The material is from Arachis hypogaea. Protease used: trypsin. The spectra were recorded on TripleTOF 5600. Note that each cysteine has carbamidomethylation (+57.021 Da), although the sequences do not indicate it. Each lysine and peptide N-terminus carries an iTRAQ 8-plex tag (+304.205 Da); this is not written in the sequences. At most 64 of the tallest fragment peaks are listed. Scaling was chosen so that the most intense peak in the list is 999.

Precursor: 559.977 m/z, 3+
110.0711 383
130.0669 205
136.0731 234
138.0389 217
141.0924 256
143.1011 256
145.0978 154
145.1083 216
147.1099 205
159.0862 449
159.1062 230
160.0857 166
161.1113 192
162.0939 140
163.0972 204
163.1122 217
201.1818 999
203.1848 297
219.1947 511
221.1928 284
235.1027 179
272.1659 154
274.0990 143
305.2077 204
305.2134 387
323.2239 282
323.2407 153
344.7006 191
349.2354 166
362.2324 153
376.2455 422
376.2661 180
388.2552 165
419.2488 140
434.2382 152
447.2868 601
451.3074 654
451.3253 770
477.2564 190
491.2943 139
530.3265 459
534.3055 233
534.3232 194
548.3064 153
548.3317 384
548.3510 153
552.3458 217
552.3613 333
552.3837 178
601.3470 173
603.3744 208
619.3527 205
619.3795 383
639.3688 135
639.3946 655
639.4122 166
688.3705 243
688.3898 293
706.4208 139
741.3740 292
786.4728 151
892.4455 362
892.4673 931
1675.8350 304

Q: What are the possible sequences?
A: AATASADFSTK
Est. probability: 0.99

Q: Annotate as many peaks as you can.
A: y1 (451.3253), y2 (552.3613), y3 (639.3946), y4 (786.4728), b1 (376.2455), b2 (447.2868), b3 (548.3317), b4 (619.3795), b7 (892.4673), b3-H2O (530.3265), b5-H2O (688.3898), tag ion (305.2134)

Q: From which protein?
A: Serine-threonine kinase receptor-associated protein (Ahy_A01g000403, A0A444WXJ6), residues 76 to 86.

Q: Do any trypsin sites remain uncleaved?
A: It has none.

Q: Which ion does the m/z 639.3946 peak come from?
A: m/z 639.3946 is assigned as y3, that is, the last 3 residues (STK), charge 1+.

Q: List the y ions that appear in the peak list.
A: y1, y2, y3 and y4.